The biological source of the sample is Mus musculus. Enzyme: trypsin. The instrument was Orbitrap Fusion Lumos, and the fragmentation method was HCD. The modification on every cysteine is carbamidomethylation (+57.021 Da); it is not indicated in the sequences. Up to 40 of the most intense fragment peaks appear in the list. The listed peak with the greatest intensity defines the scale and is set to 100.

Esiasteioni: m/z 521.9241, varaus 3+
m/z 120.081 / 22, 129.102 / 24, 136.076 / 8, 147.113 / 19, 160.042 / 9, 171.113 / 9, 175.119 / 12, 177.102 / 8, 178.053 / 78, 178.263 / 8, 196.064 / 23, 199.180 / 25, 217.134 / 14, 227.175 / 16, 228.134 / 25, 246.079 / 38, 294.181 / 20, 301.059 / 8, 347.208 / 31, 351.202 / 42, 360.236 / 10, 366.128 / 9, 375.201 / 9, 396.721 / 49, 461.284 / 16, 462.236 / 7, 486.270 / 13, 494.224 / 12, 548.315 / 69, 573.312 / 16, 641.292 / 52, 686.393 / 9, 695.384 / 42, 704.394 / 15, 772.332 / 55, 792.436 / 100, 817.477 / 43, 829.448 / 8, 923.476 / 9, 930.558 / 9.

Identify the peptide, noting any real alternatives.
- KSDYFMPFSTGKR | 99%

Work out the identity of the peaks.
175.12 y1 +R; 360.24 y3 +GK; 461.28 y4 +T; 548.32 y5 +S; 695.38 y6 +F; 792.44 y7 +P; 396.72 y7^2; 923.48 y8 +M; 494.22 b4; 641.29 b5 +F; 772.33 b6 +M; 366.13 int. SDY; 120.08 immonium F; 136.08 immonium Y

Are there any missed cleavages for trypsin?
The peptide has 2, after K1 and K12.